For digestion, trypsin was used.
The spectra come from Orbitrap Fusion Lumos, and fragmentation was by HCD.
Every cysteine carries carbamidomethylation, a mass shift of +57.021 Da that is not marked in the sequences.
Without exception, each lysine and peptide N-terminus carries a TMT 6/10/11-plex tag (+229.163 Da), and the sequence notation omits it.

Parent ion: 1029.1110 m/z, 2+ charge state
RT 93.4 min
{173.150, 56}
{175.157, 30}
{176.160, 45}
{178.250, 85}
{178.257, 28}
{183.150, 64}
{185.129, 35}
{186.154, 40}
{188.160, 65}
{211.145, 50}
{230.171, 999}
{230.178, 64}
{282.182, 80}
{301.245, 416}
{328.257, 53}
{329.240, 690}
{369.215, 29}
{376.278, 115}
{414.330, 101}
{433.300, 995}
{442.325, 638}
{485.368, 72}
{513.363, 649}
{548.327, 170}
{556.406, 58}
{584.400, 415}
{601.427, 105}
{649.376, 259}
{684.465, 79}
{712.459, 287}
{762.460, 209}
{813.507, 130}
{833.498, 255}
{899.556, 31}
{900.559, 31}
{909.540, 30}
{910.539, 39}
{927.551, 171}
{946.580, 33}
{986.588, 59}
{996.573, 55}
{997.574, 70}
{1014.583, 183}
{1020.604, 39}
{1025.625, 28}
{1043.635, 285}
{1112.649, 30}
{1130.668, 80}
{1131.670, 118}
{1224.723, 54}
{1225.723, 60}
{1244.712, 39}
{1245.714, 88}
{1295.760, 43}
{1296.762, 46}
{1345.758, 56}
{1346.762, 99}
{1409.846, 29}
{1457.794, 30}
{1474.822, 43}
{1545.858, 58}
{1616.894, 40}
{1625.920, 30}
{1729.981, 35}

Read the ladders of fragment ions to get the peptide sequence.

The precursor ion at m/z 1029.1110 carries charge 2+, so its neutral mass is 2056.207 Da.

y series, C-terminal end first, starting from the mass of water plus a proton (19.018):
y1 376.278: +357.260 = K(+229.16)
y2 433.300: +57.022 = G
y3 548.327: +115.027 = D
y4 649.376: +101.049 = T
y5 762.460: +113.084 = L/I
y6 833.498: +71.038 = A
y7 946.580: +113.082 = L/I
y8 1043.635: +97.055 = P
y9 1130.668: +87.033 = S
y10 1244.712: +114.044 = N
y11 1345.758: +101.046 = T
Remaining mass between the last y ion and MH+: 711.46 = a stretch of undetermined residues

Beginning at a proton (1.007), read the b ions from the N-terminus:
b1 329.240: +328.233 = V with the terminal +229.16
b2 442.325: +113.085 = L/I
b3 513.363: +71.038 = A
b4 584.400: +71.037 = A
b5 712.459: +128.059 = Q
b6 813.507: +101.048 = T
b7 927.551: +114.044 = N
b8 1014.583: +87.032 = S
b10 1224.723: +210.140 = possibly L/I + P
b11 1295.760: +71.037 = A

The matched peptide reads VLAAQTNSPIALTDGK and has a calculated mass of 2056.193 Da. The masses do not tell L from I, so that choice is not read from the ladders.

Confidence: almost certain
Ion assignments: y1 = 376.278 | y2 = 433.300 | y3 = 548.327 | y4 = 649.376 | y5 = 762.460 | y6 = 833.498 | y7 = 946.580 | y8 = 1043.635 | y9 = 1130.668 | y10 = 1244.712 | y11 = 1345.758 | b1 = 329.240 | b2 = 442.325 | b3 = 513.363 | b4 = 584.400 | b5 = 712.459 | b6 = 813.507 | b7 = 927.551 | b8 = 1014.583 | b10 = 1224.723 | b11 = 1295.760 | y8-H2O = 1025.625 | y9-H2O = 1112.649 | b7-H2O = 909.540 | b8-H2O = 996.573 | a1 = 301.245 | a2 = 414.330 | a3 = 485.368 | a4 = 556.406 | a5 = 684.465 | a7 = 899.556 | a8 = 986.588 | precursor-NH3²⁺ = 1020.604 | int PI-CO = 183.150 | int LA = 185.129 | int PI = 211.145 | int PIA = 282.182 | int SPIA = 369.215 | cleaved tag = 230.171 | a7+i = 900.559 | b10+i = 1225.723 | b11+i = 1296.762